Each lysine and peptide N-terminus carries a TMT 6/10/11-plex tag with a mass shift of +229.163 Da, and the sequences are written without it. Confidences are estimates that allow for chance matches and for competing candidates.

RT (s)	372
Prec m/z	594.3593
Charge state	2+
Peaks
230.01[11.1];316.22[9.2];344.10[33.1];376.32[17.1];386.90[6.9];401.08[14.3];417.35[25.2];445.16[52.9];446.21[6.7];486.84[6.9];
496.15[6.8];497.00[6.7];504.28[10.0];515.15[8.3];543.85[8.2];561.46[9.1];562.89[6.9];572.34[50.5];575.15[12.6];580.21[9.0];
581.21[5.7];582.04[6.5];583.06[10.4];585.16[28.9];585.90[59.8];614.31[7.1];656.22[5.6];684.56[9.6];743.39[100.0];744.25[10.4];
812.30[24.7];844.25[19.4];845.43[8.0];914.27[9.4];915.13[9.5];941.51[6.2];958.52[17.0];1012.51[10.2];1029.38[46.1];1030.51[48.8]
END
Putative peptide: NTPAAQK
P(correct): 0.98
Mods: only the fixed ones
Formula: C46[13C]8H92N12[15N]2O15
Bonds covered: 5 of 6
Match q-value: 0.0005
Protein: Zinc finger protein 800 (ZNF800, Q2TB10)
Position in protein: 442-448
Taxon: Homo sapiens
Residues the ladder does not order: P3-A4
Interpreted peaks:
mz,ion
316.22,a1+
344.10,b1+
376.32,y1+
417.35,a2+
445.16,b2+
446.21,b2+ M+1
504.28,y2+
575.15,y3+
585.16,parent-H2O++
656.22,a5+
743.39,y5+
744.25,y5+ M+1
812.30,b6+
844.25,y6+
845.43,y6+ M+1

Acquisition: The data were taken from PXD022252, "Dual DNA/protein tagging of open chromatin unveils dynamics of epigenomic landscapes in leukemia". The analysed material came from Homo sapiens. Conditions of this sample: material: nuclear lysate; extract: streptavidin enrichment of biotin-tagged chromatin proteins. The protein sample was treated with trypsin for digestion. Instrument: LTQ Orbitrap; fragmentation: CID. Low-resolution MS/MS; allow 0.5 m/z on fragment masses.